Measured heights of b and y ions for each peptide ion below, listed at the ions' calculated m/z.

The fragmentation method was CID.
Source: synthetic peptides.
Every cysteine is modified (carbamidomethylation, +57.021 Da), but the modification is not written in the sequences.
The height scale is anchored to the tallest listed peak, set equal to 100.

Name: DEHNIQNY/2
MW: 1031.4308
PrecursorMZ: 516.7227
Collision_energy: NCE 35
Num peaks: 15
182.081 17 y1
245.077 1 b2
296.124 56 y2
369.164 6 b6++
382.136 2 b3
394.688 2 y6++
424.183 16 y3
426.186 48 b7++
459.209 1 y7++
496.179 3 b4
609.263 31 b5
651.310 2 y5
737.321 100 b6
788.369 2 y6
851.364 42 b7

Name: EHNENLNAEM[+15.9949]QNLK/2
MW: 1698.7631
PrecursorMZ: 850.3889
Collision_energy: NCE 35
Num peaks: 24
267.109 12 b2
374.240 12 y3
381.152 7 b3
502.298 12 y4
510.194 10 b4
624.237 10 b5
649.334 34 y5
717.338 15 y12++
720.794 22 b12++
737.321 29 b6
777.336 15 b13++
778.376 44 y6
785.868 49 y13++
922.401 17 b8
963.456 100 y8
1051.444 22 b9
1076.541 37 y9
1190.583 54 y10
1198.479 7 b10
1319.626 22 y11
1326.538 7 b11
1433.669 61 y12
1440.581 5 b12
1553.665 5 b13

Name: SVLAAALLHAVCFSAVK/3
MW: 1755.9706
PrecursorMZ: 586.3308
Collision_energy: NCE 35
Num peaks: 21
187.108 4 b2
300.192 4 b3
371.229 2 b4
438.769 2 b9++
442.266 2 b5
474.287 2 b10++
509.761 8 y9++
523.821 23 b11++
551.319 3 y5
566.303 4 y10++
622.845 5 y11++
626.387 1 b7
658.363 11 y12++
693.882 20 y13++
711.349 7 y6
729.400 29 y14++
739.471 1 b8
785.942 100 y15++
805.940 4 b16++
881.455 1 y8
947.567 2 b10

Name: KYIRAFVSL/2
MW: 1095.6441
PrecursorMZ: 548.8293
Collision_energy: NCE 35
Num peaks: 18
219.134 31 y2
292.166 5 b2
318.202 6 y3
390.232 6 b6++
405.250 6 b3
439.766 74 b7++
465.271 20 y4
483.282 91 b8++
484.782 4 y8++
536.308 2 y5
561.351 6 b4
632.388 4 b5
692.409 11 y6
779.456 15 b6
805.493 42 y7
878.525 56 b7
965.557 18 b8
968.556 100 y8

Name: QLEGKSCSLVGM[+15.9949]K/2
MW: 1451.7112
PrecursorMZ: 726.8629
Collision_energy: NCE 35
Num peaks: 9
351.170 40 y3
450.238 20 y4
541.770 60 y10++
606.292 20 y11++
810.385 20 y7
897.417 100 y8
1082.533 60 y10
1102.556 20 b10
1211.576 20 y11

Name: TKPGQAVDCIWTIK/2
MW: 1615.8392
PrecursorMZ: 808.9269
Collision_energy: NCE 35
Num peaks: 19
361.245 3 y3
547.324 7 y4
660.408 1 y5
679.332 1 b12++
682.388 2 b7
694.356 100 y12++
735.874 1 b13++
758.403 2 y13++
797.415 9 b8
820.439 17 y6
935.466 9 y7
1034.534 6 y8
1070.530 4 b10
1105.571 7 y9
1256.609 3 b11
1290.651 3 y11
1357.657 1 b12
1387.704 30 y12
1470.741 2 b13

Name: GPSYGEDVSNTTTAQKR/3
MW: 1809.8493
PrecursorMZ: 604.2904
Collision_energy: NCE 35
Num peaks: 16
242.114 3 b3
405.177 3 b4
460.251 2 y8++
462.198 1 b5
502.310 2 y4
503.767 5 y9++
553.302 10 y10++
591.241 1 b6
610.815 3 y11++
675.336 20 y12++
704.405 100 y6
706.268 2 b7
785.379 27 y14++
805.453 2 y7
828.895 60 y15++
1006.528 1 y9

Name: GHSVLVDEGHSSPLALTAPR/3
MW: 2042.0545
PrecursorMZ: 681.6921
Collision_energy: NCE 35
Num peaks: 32
195.088 2 b2
272.172 2 y2
282.120 4 b3
343.209 4 y3
381.188 2 b4
419.761 4 y8++
444.257 8 y4
494.272 8 b5
516.249 5 b10++
557.341 9 y5
559.765 6 b11++
575.322 8 y11++
593.341 5 b6
603.281 15 b12++
628.378 9 y6
651.807 2 b13++
668.354 18 y13++
708.367 12 b7
725.868 11 y14++
741.462 2 y7
743.868 6 b15++
775.402 18 y15++
800.410 6 b16++
831.944 29 y16++
837.410 5 b8
838.515 29 y8
850.934 5 b17++
881.478 65 y17++
886.452 2 b18++
894.432 2 b9
925.547 100 y9
1012.579 14 y10

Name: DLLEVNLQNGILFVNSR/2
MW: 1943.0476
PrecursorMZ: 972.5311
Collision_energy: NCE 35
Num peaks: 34
342.202 6 b3
376.194 35 y3
453.264 2 y8++
471.245 17 b4
475.262 37 y4
510.285 1 y9++
570.313 10 b5
622.331 100 y5
630.857 1 y11++
684.356 7 b6
687.878 1 y12++
735.415 97 y6
737.412 5 y13++
797.440 28 b7
801.934 8 y14++
848.499 10 y7
858.476 9 y15++
905.520 30 y8
915.018 3 y16++
925.499 13 b8
1019.563 40 y9
1039.542 9 b9
1096.563 8 b10
1147.622 45 y10
1209.647 44 b11
1260.706 18 y11
1322.731 46 b12
1374.749 42 y12
1469.800 28 b13
1473.817 25 y13
1568.868 40 b14
1602.860 3 y14
1682.911 9 b15
1769.943 3 b16

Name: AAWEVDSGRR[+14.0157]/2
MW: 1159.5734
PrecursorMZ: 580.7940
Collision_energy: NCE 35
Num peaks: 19
189.135 19 y1
302.662 11 y5++
329.161 12 b3
345.236 2 y2
352.196 26 y6++
402.257 4 y3
416.717 8 y7++
458.203 30 b4
489.289 100 y4
509.757 24 y8++
545.275 11 y9++
557.272 14 b5
604.316 6 y5
672.299 22 b6
703.385 6 y6
759.331 3 b7
816.352 4 b8
832.427 4 y7
972.453 30 b9

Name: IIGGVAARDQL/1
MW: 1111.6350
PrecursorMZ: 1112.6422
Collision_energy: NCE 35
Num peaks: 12
511.324 2 b6
531.289 2 y4
582.361 2 b7
602.326 2 y5
673.363 2 y6
738.462 16 b8
772.431 2 y7
829.453 3 y8
853.489 67 b9
886.474 7 y9
981.548 20 b10
999.558 100 y10

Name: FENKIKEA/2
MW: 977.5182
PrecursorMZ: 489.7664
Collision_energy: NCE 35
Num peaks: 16
219.098 8 y2
230.642 1 y4++
277.118 29 b2
347.193 15 y3
351.711 20 y6++
380.721 7 b6++
391.161 5 b3
416.232 8 y7++
445.243 100 b7++
460.277 15 y4
519.256 12 b4
588.372 7 y5
632.340 22 b5
702.414 54 y6
760.435 24 b6
831.457 5 y7

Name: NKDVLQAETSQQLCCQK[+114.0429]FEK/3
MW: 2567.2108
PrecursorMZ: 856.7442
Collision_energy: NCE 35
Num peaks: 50
243.145 2 b2
276.155 2 y2
358.172 5 b3
385.214 1 b7++
397.214 1 y5++
423.224 13 y3
457.241 11 b4
477.229 2 y6++
500.259 3 b9++
543.775 4 b10++
557.244 11 y7++
570.325 12 b5
607.804 3 b11++
613.786 12 y8++
665.362 14 y4
671.833 8 b12++
677.816 4 y9++
698.383 17 b6
728.376 6 b13++
741.845 4 y10++
769.420 13 b7
785.361 14 y11++
793.420 8 y5
808.391 5 b14++
835.885 26 y12++
888.406 1 b15++
898.463 12 b8
900.406 15 y13++
935.925 42 y14++
952.435 3 b16++
953.451 25 y6
999.511 18 b9
1056.496 20 y16++
1073.504 13 b17++
1086.543 4 b10
1106.030 21 y17++
1113.482 49 y7
1147.039 11 b18++
1163.544 100 y18++
1211.560 22 b19++
1214.601 7 b11
1226.566 22 y8
1227.591 12 y19++
1342.660 5 b12
1354.624 7 y9
1455.744 5 b13
1482.683 1 y10
1569.715 2 y11
1615.774 1 b14
1670.762 1 y12